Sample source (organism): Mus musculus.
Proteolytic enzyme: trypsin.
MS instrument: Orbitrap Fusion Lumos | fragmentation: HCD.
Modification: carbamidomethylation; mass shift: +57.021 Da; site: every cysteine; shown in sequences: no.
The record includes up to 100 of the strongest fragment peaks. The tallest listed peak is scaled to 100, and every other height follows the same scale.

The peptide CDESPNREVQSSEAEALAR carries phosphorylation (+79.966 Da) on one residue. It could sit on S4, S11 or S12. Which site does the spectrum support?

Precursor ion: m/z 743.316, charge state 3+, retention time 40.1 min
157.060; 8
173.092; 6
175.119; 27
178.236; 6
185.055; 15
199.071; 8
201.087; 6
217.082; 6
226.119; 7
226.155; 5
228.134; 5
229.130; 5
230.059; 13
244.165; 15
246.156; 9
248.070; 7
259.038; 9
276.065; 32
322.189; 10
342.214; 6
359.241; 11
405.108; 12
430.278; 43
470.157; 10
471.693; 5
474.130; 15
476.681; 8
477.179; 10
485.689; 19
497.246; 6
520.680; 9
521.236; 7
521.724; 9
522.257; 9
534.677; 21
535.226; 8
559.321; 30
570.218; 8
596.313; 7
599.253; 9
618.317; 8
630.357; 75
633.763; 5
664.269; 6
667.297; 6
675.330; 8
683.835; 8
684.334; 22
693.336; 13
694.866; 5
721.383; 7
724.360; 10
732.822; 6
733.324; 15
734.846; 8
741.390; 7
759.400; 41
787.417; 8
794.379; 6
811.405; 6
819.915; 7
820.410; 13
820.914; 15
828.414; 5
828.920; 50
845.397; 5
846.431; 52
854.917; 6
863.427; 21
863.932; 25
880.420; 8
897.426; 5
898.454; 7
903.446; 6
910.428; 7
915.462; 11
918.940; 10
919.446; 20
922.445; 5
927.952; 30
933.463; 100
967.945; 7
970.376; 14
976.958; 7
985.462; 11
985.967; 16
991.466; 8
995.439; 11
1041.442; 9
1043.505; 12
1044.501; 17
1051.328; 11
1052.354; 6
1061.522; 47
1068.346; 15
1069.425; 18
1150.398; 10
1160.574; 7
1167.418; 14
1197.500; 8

So it is S4: CDES(ph)PNREVQSSEAEALAR. S4, not S11, is consistent with y15^2+ at 828.920, y9 at 933.463 and y10 at 1061.522. It is S4, and not S12, that fits y15^2+ at 828.920, y8 at 846.431 and y9 at 933.463.

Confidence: 99%
Labelled peaks: 175.12 (y1); 246.16 (y2); 359.24 (y3); 430.28 (y4); 559.32 (y5); 630.36 (y6); 759.40 (y7); 846.43 (y8); 933.46 (y9); 1061.52 (y10); 828.92 (y15^2+); 276.07 (b2); 405.11 (b3); 470.16 (b7^2+); 1068.35 (b8); 534.68 (b8^2+); 1167.42 (b9); 229.13 (y2-17); 342.21 (y3-17); 741.39 (y7-18); 828.41 (y8-18); 915.46 (y9-18); 1043.51 (y10-18); 1044.50 (y10-17); 522.26 (y10-18^2+); 819.92 (y15-18^2+); 820.41 (y15-17^2+); 863.43 (y16-98^2+); 927.95 (y17-98^2+); 985.46 (y18-98^2+); 474.13 (b4-98); 970.38 (b8-98); 1051.33 (b8-17); 485.69 (b8-98^2+); 1150.40 (b9-17); 535.23 (b9-98^2+); 1197.50 (b10-98); 599.25 (b10-98^2+); 248.07 (a2); 173.09 (int(EA-28)); 199.07 (int(SE-18)); 201.09 (int(EA)); 217.08 (int(SE)); 228.13 (int(VQ)); 497.25 (int(PNRE)); 596.31 (int(PNREV)); 820.91 (y15-17^2+ isotope); 863.93 (y16-98^2+ isotope); 985.97 (y18-98^2+ isotope)